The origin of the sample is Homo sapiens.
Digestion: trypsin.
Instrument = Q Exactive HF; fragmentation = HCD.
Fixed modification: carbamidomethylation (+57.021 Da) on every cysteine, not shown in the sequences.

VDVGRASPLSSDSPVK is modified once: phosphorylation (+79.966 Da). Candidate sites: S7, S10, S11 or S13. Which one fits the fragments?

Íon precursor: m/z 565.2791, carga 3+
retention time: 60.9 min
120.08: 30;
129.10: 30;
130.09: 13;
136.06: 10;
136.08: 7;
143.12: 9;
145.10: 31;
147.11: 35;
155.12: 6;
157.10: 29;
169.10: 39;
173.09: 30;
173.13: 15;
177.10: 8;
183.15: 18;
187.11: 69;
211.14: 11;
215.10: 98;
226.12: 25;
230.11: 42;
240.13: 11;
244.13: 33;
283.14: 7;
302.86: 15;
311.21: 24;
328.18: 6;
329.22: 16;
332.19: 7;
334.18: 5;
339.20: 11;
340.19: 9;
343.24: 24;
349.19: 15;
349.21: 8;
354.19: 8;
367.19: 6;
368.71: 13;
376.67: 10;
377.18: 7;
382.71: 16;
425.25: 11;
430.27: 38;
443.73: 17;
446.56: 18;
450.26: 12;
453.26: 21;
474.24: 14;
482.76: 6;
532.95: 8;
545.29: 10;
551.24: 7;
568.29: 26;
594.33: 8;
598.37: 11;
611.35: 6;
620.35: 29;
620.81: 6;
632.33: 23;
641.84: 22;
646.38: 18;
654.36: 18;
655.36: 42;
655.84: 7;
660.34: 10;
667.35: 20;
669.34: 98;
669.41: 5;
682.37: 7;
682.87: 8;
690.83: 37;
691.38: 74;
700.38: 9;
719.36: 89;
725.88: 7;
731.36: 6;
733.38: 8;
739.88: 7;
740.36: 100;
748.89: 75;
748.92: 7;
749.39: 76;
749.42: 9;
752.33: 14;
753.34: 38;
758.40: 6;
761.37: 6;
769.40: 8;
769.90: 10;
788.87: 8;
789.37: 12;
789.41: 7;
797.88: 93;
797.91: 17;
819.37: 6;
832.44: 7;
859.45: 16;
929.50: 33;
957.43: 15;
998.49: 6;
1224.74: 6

The ions y7 at 719.36, y8 at 832.44 and y9 at 929.50 fit S7 and not S10. For y6 at 632.33, y7 at 719.36 and y9 at 929.50, S7 gives a match and placement on S11 gives none. For y4 at 430.27, y7 at 719.36 and y9 at 929.50, S7 gives a match and placement on S13 gives none. The peptide is VDVGRAS(ph)PLSSDSPVK; the site is S7.

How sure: 0.99
Fragment assignments: [(740.36, "y14 2+"), (215.10, "b2"), (797.88, "y15 2+"), (719.36, "y7"), (749.39, "y15-H3PO4 2+ iso1"), (748.89, "y15-H3PO4 2+"), (691.38, "y14-H3PO4 2+"), (187.11, "a2"), (430.27, "y4"), (690.83, "y13 2+"), (147.11, "y1"), (929.50, "y9"), (129.10, "y1-H2O"), (157.10, "int VG"), (343.24, "y3"), (632.33, "y6"), (641.84, "y13-H3PO4 2+"), (667.35, "b7-H3PO4"), (183.15, "int PL-CO"), (382.71, "b8-H3PO4 2+"), (130.09, "y1-NH3"), (789.37, "y15-NH3 2+"), (211.14, "int PL"), (545.29, "y5"), (788.87, "y15-H2O 2+"), (832.44, "y8"), (731.36, "y14-H2O 2+"), (482.76, "b10-H3PO4 2+"), (334.18, "b7-H3PO4 2+")]